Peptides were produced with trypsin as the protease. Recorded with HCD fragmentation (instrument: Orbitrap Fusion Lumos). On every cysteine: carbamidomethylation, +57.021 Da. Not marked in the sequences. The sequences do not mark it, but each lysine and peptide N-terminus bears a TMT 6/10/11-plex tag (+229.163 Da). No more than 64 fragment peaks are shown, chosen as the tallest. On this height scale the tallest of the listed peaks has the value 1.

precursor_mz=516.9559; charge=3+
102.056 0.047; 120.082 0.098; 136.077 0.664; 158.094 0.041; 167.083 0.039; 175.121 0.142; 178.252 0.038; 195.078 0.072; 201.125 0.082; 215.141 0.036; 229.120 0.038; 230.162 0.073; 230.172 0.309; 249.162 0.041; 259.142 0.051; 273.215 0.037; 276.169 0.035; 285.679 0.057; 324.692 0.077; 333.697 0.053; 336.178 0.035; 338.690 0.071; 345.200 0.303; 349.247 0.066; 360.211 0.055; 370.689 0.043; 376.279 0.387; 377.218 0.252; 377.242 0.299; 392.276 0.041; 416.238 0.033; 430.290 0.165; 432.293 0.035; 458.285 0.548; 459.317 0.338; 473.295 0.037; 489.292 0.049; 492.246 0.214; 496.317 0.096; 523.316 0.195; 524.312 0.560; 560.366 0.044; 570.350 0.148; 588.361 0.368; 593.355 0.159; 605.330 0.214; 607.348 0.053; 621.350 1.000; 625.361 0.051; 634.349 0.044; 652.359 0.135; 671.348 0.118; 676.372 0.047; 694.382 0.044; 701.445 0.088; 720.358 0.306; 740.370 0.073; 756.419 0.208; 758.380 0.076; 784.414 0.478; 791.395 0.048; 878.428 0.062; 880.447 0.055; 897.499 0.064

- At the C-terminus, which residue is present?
  Residue: lysine (K).

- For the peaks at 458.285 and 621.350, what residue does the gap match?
  The match is tyrosine (Y): gap 163.065, residue mass 163.063.

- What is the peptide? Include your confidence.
  DIYYLEM[Oxidation]K
Reliability: 99%

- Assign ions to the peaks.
  376.279,y1+
523.316,y2+
652.359,y3+
345.200,b1+
458.285,b2+
621.350,b3+
784.414,b4+
897.499,b5+
459.317,y2-CH4SO+
588.361,y3-CH4SO+
634.349,y3-H2O+
701.445,y4-CH4SO+
430.290,a2+
593.355,a3+
756.419,a4+
102.056,immonium E
136.077,immonium Y
230.172,intact tag